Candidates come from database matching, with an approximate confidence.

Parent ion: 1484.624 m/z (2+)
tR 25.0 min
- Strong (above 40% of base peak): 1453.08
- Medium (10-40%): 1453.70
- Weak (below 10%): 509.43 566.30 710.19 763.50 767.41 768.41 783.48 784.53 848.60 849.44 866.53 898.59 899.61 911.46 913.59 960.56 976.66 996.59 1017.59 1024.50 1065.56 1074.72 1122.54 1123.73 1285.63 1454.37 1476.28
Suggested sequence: SGNFGGSRNM(+15.99)GGPYGGGNYGPGGSGGSGGYGGR [good]
Monoisotopic mass: 2967.2339 Da
Explained intensity: 8%
Cleavages seen: 7 of 32
Protein match: Heterogeneous nuclear ribonucleoproteins A2/B1 (HNRNPA2B1, P22626)
Location: 318-350
Observed mass: 2967.233 Da
Annotated peaks:
| m/z | ion |
|---|---|
| 849.44 | a9 |
| 767.41 | y9 |
| 1122.54 | y14 |
| 1065.56 | y13 |
| 566.30 | y6 |
| 1123.73 | y14 13C |
| 1024.50 | b10 |
| 1285.63 | y15 |
| 911.46 | y11 |
| 768.41 | y9 13C |

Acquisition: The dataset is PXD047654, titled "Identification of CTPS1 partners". The sample is from Homo sapiens. Recorded for this sample: strain: HEK293T; material: cells; extract: GFP-Trap immunoprecipitate, on-bead tryptic digest. The proteins had been digested by trypsin. Note that the data were acquired on Orbitrap Fusion with HCD fragmentation. Fragments were measured at unit resolution, so match them within 0.5 m/z.